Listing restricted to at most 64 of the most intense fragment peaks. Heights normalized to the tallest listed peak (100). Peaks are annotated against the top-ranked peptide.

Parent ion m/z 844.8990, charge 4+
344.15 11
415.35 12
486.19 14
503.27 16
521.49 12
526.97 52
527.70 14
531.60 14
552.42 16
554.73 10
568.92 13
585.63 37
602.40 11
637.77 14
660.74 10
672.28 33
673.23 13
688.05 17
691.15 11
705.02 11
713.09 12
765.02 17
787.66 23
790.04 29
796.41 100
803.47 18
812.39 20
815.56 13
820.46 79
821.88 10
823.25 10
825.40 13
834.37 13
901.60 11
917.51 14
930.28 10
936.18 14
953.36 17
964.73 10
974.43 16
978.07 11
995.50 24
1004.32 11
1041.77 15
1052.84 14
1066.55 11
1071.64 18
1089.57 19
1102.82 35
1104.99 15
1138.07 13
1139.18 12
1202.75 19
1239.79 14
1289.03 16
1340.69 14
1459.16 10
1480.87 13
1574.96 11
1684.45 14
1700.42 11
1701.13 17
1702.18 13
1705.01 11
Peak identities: 790.04 (y10 2+), 1052.84 (y15 2+), 1138.07 (y17 2+ +NG), 964.73 (y23 3+), 415.35 (b2 +(+229.16)-QG), 486.19 (b3 +A), 585.63 (b4 +V), 672.28 (b5 +S), 803.47 (b6 +M), 917.51 (b7 +N), 974.43 (b8 +G), 1102.82 (b9 +Q), 1574.96 (b14), 1459.16 (b23 2+), 1705.01 (y12-H3PO4), 820.46 (p-H3PO4 4+), 673.23 (b5 iso1)
Match: (+229.16)-QGAVSMNGQNGTAEGS(+79.97)PQK(+229.16)YEEDRER [high]
Error: +3.3 ppm
Intensity explained: 32%
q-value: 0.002
Protein match: Ribonucleoside-diphosphate reductase large subunit (RnrL, P48591)
Protein positions: 767-792
Protein's organism: Drosophila melanogaster
Observed mass: 3375.567 Da

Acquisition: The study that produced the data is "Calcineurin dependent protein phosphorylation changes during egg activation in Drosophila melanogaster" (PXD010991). Organism: Drosophila melanogaster. 500-600 oocytes or eggs homogenized, alkylated, acetone-precipitated, trypsin digested, TMT10plex labelled, pooled; high-pH reversed-phase fractionation or TiO2 phosphopeptide enrichment; nanoLC C18 on Orbitrap Fusion, HCD MS2 (global) or MSA SPS-MS3 / neutral-loss-triggered MS3 (phospho). Sample conditions: material: mature oocytes and activated unfertilized eggs (mixed in TMT set); extract: global proteome (high-pH reversed-phase fractions combined); mixed conditions: control and calcineurin-perturbed germline, oocyte and activated egg. Digested with trypsin. The data come from Orbitrap Fusion. Fragments were measured at unit resolution, so match them within 0.5 m/z.